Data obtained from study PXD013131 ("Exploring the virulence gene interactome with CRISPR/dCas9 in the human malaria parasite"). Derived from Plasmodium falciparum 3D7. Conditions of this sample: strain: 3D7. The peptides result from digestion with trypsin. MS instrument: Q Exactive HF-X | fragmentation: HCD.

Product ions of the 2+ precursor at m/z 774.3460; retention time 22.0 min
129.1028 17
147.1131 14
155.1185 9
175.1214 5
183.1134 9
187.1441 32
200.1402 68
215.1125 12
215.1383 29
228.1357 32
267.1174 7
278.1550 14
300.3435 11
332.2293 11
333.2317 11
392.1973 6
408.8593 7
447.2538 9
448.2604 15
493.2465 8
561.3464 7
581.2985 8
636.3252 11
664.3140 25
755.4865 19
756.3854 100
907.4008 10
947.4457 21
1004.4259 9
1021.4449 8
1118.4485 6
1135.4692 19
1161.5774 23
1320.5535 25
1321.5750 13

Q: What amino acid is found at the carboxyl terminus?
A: Lysine, written K.

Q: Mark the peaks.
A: {"y1-H2O": 129.10, "y1": 147.11, "a2": 200.14, "b2": 228.14, "y2": 278.16, "y3": 392.20, "y4": 493.25, "y6": 664.31, "y8": 907.40, "y9-NH3": 1004.43, "y9": 1021.44, "y10-NH3": 1118.45, "y10": 1135.47, "y12": 1320.55}

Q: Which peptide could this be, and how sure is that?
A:
#1 NLGQNNNEGNTNMK (prob. 99%)

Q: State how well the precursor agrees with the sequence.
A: m/z calculated: 774.3470. Resulting error: -1.3 ppm.

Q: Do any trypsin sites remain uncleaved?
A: There are none.

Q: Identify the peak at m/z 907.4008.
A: The peak at m/z 907.4008 belongs to y8, i.e. the last 8 residues (NEGNTNMK), charge 1+.

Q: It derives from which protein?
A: Uncharacterized protein MAL13P1.336 (MAL13P1.336, Q8ID39), residues 463 to 476.